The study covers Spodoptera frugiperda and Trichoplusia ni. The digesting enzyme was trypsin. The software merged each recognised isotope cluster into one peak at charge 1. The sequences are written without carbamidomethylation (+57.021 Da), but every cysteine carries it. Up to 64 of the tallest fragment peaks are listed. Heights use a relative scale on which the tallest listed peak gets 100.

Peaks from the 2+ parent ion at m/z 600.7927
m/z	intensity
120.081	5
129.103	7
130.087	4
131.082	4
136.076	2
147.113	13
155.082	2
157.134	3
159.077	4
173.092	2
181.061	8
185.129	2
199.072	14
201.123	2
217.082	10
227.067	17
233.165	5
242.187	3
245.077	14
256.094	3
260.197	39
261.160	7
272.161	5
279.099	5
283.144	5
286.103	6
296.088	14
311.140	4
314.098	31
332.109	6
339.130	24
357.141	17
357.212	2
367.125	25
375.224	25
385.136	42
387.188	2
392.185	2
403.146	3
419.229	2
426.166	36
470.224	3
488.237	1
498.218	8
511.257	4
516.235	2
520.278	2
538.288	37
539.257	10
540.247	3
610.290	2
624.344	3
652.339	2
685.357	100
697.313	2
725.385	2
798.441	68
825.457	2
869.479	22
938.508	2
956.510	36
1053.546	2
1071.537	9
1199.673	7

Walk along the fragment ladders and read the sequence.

The precursor, m/z 600.7927 with charge state 2+, has neutral mass 1199.571 Da.

Starting from water plus a proton (19.018), the y series reads from the C-terminus:
y1 147.113: +128.095 = K
y2 260.197: +113.084 = L/I
y3 375.224: +115.027 = D
y4 538.288: +163.064 = Y
y5 685.357: +147.069 = F
y6 798.441: +113.084 = L/I
y7 869.479: +71.038 = A
y8 956.510: +87.031 = S
y9 1071.537: +115.027 = D
MH+ minus the last y ion: 129.04 = E

Start at 1.007 (a proton) and follow the b series from the N-terminus:
b2 245.077: +244.070 = possibly D + E, or M(+15.99) + P (order not shown)
b3 332.109: +87.032 = S
b4 403.146: +71.037 = A
b5 516.235: +113.089 = L/I

With a calculated mass of 1199.571 Da, EDSALFYDLK is the matched peptide. Telling L from I takes more than these masses.

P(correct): 0.99
Labelled peaks: {"685.357": "y(5)", "798.441": "y(6)", "385.136": "b(4)-H2O", "260.197": "y(2)", "538.288": "y(4)", "956.510": "y(8)", "426.166": "internal-FYD", "314.098": "b(3)-H2O", "375.224": "y(3)", "869.479": "y(7)", "227.067": "b(2)-H2O", "245.077": "b(2)", "147.113": "y(1)", "217.082": "a(2)", "1071.537": "y(9)", "498.218": "b(5)-H2O", "129.103": "y(1)-H2O", "261.160": "internal-LF", "332.109": "b(3)", "233.165": "internal-LF-CO", "283.144": "internal-FY-CO", "272.161": "internal-SAL", "120.081": "Imm-F", "279.099": "internal-YD", "311.140": "internal-FY", "130.087": "y(1)-NH3", "131.082": "internal-SA-CO", "159.077": "internal-SA", "403.146": "b(4)", "242.187": "y(2)-H2O", "157.134": "internal-AL-CO", "392.185": "internal-YDL", "419.229": "internal-SALF", "185.129": "internal-AL", "520.278": "y(4)-H2O", "387.188": "internal-DSAL", "136.076": "Imm-Y", "357.212": "y(3)-H2O", "938.508": "y(8)-H2O", "516.235": "b(5)", "488.237": "a(5)"}